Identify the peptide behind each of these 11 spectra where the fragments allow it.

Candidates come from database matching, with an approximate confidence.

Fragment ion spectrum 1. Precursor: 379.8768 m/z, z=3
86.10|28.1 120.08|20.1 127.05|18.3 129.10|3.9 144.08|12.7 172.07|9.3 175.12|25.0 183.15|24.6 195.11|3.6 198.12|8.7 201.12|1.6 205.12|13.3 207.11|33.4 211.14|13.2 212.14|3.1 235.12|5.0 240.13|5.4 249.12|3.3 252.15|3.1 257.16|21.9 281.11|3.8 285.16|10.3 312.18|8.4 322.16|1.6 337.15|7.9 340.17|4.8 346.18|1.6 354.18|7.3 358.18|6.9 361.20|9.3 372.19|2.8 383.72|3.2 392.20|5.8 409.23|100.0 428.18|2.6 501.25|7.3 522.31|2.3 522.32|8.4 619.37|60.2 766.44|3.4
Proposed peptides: {"[Carbamidomethyl]-NLSFPLPHR": "highly likely"}
PTMs: carbamidomethylation on the N-terminus; Calculated monoisotopic mass: 1136.6091 Da; Residues whose order the peaks leave open: none
Annotation: {"86.10": "L/I immonium", "120.08": "F immonium", "144.08": "a1", "172.07": "b1", "175.12": "y1", "183.15": "internal-PL-CO", "201.12": "internal-LS", "205.12": "y3++", "211.14": "internal-PL", "235.12": "internal-PH", "257.16": "a2", "285.16": "b2", "312.18": "y2", "354.18": "b3-H2O", "372.19": "b3", "383.72": "y6++", "392.20": "y3-NH3", "409.23": "y3", "501.25": "b4-H2O", "522.32": "y4", "619.37": "y5", "766.44": "y6"}

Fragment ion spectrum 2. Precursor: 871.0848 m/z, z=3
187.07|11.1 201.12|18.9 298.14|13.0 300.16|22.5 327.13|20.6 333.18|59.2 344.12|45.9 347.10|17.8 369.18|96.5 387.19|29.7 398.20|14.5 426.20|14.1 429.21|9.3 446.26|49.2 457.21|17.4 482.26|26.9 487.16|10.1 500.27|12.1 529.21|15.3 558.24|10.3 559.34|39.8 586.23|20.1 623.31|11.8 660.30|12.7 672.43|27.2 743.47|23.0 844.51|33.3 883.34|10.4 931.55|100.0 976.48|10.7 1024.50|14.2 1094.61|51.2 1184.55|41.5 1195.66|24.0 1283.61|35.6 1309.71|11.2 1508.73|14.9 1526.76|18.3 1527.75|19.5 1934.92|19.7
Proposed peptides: {"ADLSIC[Carbamidomethyl]PDNVGC[Carbamidomethyl]NTYSTALLIGEK": "almost certain"}
PTMs: carbamidomethylation on C6 and carbamidomethylation on C12; Calculated monoisotopic mass: 2610.2306 Da; Residues whose order the peaks leave open: A1-D2, P7-V10, G11-C12, G22-K24
Annotation: {"187.07": "b2", "201.12": "internal-LS", "300.16": "b3", "327.13": "internal-PDN", "333.18": "y3", "369.18": "b4-H2O", "387.19": "b4", "426.20": "internal-PDNV", "446.26": "y4", "482.26": "b5-H2O", "487.16": "internal-C[Carbamidomethyl]PDN", "500.27": "b5", "559.34": "y5", "660.30": "b6", "672.43": "y6", "743.47": "y7", "844.51": "y8", "931.55": "y9", "976.48": "y18++", "1094.61": "y10", "1195.66": "y11", "1309.71": "y12", "1508.73": "y14-H2O", "1526.76": "y14", "1527.75": "y14 isotope", "1934.92": "y18-NH3"}

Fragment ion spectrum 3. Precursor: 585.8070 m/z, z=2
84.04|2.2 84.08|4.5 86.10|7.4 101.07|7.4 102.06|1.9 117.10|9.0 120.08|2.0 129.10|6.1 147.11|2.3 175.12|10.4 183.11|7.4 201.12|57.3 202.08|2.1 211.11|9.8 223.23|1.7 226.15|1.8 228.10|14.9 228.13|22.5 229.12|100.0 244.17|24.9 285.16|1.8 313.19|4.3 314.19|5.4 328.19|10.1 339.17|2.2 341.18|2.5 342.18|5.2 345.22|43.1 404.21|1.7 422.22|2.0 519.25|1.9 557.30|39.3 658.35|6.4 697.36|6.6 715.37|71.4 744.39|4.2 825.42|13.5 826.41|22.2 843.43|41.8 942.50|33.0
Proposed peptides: {"VEVQGTPDGIR": "almost certain"}
PTMs: none; Calculated monoisotopic mass: 1169.6041 Da; From protein: K Homology domain-containing protein (BJF96_g4430, A0A2J8E6H0); Position in protein: 181-191; Residues whose order the peaks leave open: V1-E2, P7-D8, G9-I10
Annotation: {"84.04": "E-H2O immonium", "86.10": "L/I immonium", "101.07": "Q immonium", "102.06": "E immonium", "175.12": "y1", "201.12": "a2", "211.11": "b2-H2O", "228.13": "internal-VQ", "229.12": "b2", "285.16": "internal-VQG", "328.19": "b3", "345.22": "y3", "422.22": "y8++", "557.30": "y5", "658.35": "y6", "697.36": "y7-H2O", "715.37": "y7", "825.42": "y8-H2O", "843.43": "y8", "942.50": "y9"}

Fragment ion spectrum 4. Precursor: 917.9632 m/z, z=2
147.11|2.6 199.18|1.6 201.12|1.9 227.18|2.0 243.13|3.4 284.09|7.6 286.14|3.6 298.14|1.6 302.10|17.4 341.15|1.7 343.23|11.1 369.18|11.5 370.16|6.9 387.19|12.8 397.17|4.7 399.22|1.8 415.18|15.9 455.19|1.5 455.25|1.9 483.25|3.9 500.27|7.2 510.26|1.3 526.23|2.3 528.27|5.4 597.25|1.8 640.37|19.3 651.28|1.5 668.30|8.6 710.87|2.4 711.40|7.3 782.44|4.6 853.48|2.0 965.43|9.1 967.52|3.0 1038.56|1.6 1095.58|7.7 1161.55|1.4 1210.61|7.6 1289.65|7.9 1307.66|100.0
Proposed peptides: {"EGDILPN[Deamidated]GANAAAPAEPVK": "almost certain"}
PTMs: deamidation on N7; Calculated monoisotopic mass: 1833.9109 Da; Residues whose order the peaks leave open: E1-D3, P14-E16, P17-V18
Annotation: {"147.11": "y1", "199.18": "internal-IL-CO", "227.18": "internal-IL", "284.09": "b3-H2O", "286.14": "internal-GDI", "298.14": "internal-PAE", "302.10": "b3", "341.15": "internal-PN[Deamidated]GA", "343.23": "y3", "369.18": "internal-APAE", "387.19": "a4", "397.17": "b4-H2O", "399.22": "internal-GDIL", "415.18": "b4", "455.19": "internal-PN[Deamidated]GAN", "455.25": "y4-NH3", "500.27": "a5", "526.23": "internal-PN[Deamidated]GANA", "528.27": "b5", "640.37": "y6", "710.87": "y15++", "711.40": "y7", "782.44": "y8", "853.48": "y9", "967.52": "y10", "1038.56": "y11", "1095.58": "y12", "1210.61": "y13", "1289.65": "y14-H2O", "1307.66": "y14"}

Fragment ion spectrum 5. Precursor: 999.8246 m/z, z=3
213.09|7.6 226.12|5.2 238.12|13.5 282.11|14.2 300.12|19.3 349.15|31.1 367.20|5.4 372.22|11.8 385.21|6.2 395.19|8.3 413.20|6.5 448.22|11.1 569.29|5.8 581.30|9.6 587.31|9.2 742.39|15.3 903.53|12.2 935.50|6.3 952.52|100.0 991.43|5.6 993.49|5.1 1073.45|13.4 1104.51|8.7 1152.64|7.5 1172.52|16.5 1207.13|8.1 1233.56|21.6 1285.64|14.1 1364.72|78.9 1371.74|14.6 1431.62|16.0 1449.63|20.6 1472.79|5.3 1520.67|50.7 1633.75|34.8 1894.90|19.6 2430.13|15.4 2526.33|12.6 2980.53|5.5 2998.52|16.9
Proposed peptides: {"[Carbamidomethyl]-YQVGFDSHLESEAIPDSLPIGQNAPQK": "less likely"}
Annotation: {"213.09": "internal-PD", "226.12": "internal-PQ", "282.11": "internal-PDS-H2O", "300.12": "internal-PDS", "349.15": "b2", "372.22": "y3", "413.20": "internal-IPDS", "448.22": "b3", "581.30": "internal-PIGQNA", "742.39": "y7", "935.50": "y9-NH3", "952.52": "y9", "991.43": "b8", "1104.51": "b9", "1152.64": "y11", "1233.56": "b10", "1364.72": "y13", "1431.62": "b12-H2O", "1449.63": "b12", "1520.67": "b13", "1633.75": "b14"}

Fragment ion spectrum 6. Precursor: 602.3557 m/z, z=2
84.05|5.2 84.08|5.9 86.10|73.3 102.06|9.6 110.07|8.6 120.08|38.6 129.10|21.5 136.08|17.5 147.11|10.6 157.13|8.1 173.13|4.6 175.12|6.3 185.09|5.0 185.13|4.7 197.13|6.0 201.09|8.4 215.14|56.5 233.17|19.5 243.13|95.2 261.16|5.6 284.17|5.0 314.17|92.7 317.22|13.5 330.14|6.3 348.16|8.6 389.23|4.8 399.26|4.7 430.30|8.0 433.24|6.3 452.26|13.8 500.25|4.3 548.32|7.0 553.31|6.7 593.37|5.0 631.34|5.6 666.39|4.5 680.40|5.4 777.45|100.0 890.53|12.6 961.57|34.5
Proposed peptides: {"LEALPSYLGLK": "almost certain"}
PTMs: none; Calculated monoisotopic mass: 1202.6911 Da; From protein: homoisocitrate dehydrogenase (BJF96_g1131, A0A2J8D203); Position in protein: 28-38; Residues whose order the peaks leave open: L1-E2, G9-L10
Annotation: {"84.05": "E-H2O immonium", "84.08": "K-NH3 immonium", "86.10": "L/I immonium", "102.06": "E immonium", "129.10": "y1-H2O", "136.08": "Y immonium", "147.11": "y1", "157.13": "internal-AL-CO", "185.09": "internal-PS", "185.13": "internal-AL", "201.09": "internal-EA", "215.14": "a2", "243.13": "b2", "314.17": "b3", "317.22": "y3", "330.14": "internal-PSY-H2O", "348.16": "internal-PSY", "389.23": "y7++", "430.30": "y4", "593.37": "y5", "631.34": "internal-PSYLGL", "680.40": "y6", "777.45": "y7", "890.53": "y8", "961.57": "y9"}

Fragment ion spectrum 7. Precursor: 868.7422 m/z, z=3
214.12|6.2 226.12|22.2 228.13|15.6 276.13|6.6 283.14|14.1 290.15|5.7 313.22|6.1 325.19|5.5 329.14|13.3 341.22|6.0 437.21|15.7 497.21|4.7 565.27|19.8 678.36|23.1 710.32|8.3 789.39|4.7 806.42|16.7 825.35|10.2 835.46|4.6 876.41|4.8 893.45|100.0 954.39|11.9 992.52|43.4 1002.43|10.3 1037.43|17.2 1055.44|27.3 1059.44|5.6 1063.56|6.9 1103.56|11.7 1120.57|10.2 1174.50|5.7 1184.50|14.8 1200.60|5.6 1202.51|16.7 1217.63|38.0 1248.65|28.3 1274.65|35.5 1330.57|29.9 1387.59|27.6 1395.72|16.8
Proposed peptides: {"[Carbamidomethyl]-VGDPFHDETFQGPQVSQLQFDR": "more likely than not"}
Annotation: {"214.12": "b2", "226.12": "internal-PQ", "228.13": "internal-QV", "276.13": "internal-FQ", "283.14": "y4++", "290.15": "y2", "325.19": "internal-PQV", "329.14": "b3", "437.21": "y3", "497.21": "internal-DPFH", "565.27": "y4", "678.36": "y5", "710.32": "b6", "789.39": "y6-NH3", "806.42": "y6", "825.35": "b7", "876.41": "y7-NH3", "893.45": "y7", "954.39": "b8", "992.52": "y8", "1037.43": "b9-H2O", "1055.44": "b9", "1103.56": "y9-NH3", "1120.57": "y9", "1184.50": "b10-H2O", "1200.60": "y10-NH3", "1202.51": "b10", "1217.63": "y10", "1274.65": "y11", "1330.57": "b11", "1387.59": "b12"}

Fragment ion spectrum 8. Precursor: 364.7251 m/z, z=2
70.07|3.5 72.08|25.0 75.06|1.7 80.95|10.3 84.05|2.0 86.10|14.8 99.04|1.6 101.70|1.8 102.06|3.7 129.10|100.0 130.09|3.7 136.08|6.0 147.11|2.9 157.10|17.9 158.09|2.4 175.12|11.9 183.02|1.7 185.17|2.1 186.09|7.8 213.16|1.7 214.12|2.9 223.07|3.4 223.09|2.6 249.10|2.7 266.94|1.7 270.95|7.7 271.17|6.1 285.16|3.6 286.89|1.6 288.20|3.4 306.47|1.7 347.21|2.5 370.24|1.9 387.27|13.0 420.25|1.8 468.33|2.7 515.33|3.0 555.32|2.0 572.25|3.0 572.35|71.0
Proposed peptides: {"GVGQVIR": "almost certain"}
PTMs: none; Calculated monoisotopic mass: 727.4341 Da; Residues whose order the peaks leave open: G1-V2
Annotation: {"72.08": "V immonium", "84.05": "Q-NH3 immonium", "86.10": "L/I immonium", "129.10": "a2", "157.10": "b2", "158.09": "y1-NH3", "175.12": "y1", "185.17": "internal-VI-CO", "186.09": "internal-GQ", "213.16": "internal-VI", "214.12": "b3", "271.17": "y2-NH3", "285.16": "internal-VGQ", "288.20": "y2", "370.24": "y3-NH3", "387.27": "y3", "515.33": "y4", "555.32": "y5-NH3", "572.35": "y5"}

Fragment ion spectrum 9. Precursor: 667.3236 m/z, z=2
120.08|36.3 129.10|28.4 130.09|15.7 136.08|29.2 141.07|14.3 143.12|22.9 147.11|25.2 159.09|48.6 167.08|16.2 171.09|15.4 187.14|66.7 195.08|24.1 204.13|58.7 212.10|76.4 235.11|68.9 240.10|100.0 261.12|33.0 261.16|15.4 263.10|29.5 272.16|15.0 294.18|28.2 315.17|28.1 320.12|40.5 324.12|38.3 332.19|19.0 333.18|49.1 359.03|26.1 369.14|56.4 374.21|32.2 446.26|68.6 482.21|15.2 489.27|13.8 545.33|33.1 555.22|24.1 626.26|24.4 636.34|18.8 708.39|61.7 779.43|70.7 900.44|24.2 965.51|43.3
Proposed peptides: {"DFGLTYFGLGDK selected as M+1": "more likely than not"}
Annotation: {"120.08": "F immonium", "129.10": "y1-H2O", "130.09": "y1-NH3", "136.08": "Y immonium", "147.11": "y1", "235.11": "a2", "263.10": "b2", "272.16": "internal-GLT", "320.12": "b3", "489.27": "y5", "636.34": "y6", "900.44": "y8"}

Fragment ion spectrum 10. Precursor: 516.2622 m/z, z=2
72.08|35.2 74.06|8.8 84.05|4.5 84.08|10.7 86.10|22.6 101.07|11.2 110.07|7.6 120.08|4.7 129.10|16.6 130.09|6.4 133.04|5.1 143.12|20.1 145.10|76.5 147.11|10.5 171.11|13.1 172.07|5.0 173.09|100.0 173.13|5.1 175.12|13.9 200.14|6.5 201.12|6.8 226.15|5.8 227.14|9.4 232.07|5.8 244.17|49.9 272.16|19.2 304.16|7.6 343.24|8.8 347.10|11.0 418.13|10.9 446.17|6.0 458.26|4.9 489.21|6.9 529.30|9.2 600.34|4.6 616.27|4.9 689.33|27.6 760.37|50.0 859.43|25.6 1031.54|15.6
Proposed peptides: {"TAVAC[Carbamidomethyl]ADVPK": "almost certain"}
PTMs: carbamidomethylation on C5; Calculated monoisotopic mass: 1030.5117 Da; Residues whose order the peaks leave open: T1-A2
Annotation: {"72.08": "V immonium", "74.06": "a1", "84.08": "K-NH3 immonium", "129.10": "y1-H2O", "130.09": "y1-NH3", "133.04": "C(cam) immonium", "143.12": "internal-AV-CO", "145.10": "a2", "147.11": "y1", "171.11": "internal-AV", "173.09": "b2", "226.15": "y2-H2O", "227.14": "y2-NH3", "232.07": "internal-AC[Carbamidomethyl]", "244.17": "y2", "272.16": "b3", "343.24": "y3", "347.10": "internal-C[Carbamidomethyl]AD", "446.17": "internal-C[Carbamidomethyl]ADV", "458.26": "y4", "529.30": "y5", "689.33": "y6", "760.37": "y7", "859.43": "y8"}

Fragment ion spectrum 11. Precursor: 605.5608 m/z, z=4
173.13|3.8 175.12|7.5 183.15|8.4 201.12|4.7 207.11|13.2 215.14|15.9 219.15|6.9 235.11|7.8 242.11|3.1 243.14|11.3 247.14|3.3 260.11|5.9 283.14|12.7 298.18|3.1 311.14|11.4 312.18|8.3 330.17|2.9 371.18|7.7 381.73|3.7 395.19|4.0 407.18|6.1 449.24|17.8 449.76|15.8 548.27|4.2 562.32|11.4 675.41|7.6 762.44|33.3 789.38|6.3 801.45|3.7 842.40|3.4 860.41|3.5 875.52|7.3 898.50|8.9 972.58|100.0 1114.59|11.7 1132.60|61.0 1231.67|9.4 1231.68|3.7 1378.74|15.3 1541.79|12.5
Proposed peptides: {"LESFATGTAYFVC[Carbamidomethyl]PISLIHHR": "almost certain"}
PTMs: carbamidomethylation on C13; Calculated monoisotopic mass: 2418.2154 Da; Residues whose order the peaks leave open: L1-E2, F4-A5, T6-A9
Annotation: {"173.13": "internal-IS-CO", "175.12": "y1", "201.12": "internal-IS", "207.11": "internal-SF-CO", "215.14": "a2", "219.15": "internal-FV-CO", "235.11": "internal-SF", "243.14": "b2", "247.14": "internal-FV", "260.11": "internal-VC[Carbamidomethyl]", "283.14": "internal-YF-CO", "298.18": "internal-PIS", "311.14": "internal-YF", "312.18": "y2", "330.17": "b3", "371.18": "internal-C[Carbamidomethyl]PI", "381.73": "y6++", "407.18": "internal-FVC[Carbamidomethyl]", "449.24": "y3", "548.27": "b5", "562.32": "y4", "675.41": "y5", "762.44": "y6", "789.38": "b8-H2O", "875.52": "y7", "972.58": "y8", "1114.59": "y9-H2O", "1132.60": "y9", "1231.67": "y10", "1378.74": "y11", "1541.79": "y12"}

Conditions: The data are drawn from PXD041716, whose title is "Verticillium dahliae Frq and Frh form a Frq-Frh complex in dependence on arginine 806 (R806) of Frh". Sample species: Verticillium dahliae JR2. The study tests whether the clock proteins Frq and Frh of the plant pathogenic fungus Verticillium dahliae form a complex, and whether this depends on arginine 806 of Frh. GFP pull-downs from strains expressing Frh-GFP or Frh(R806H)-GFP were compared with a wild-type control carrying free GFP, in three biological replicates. Protease used: trypsin. Spectra from Q Exactive HF. Fragments with a clear isotope pattern were recalculated as singly charged ions.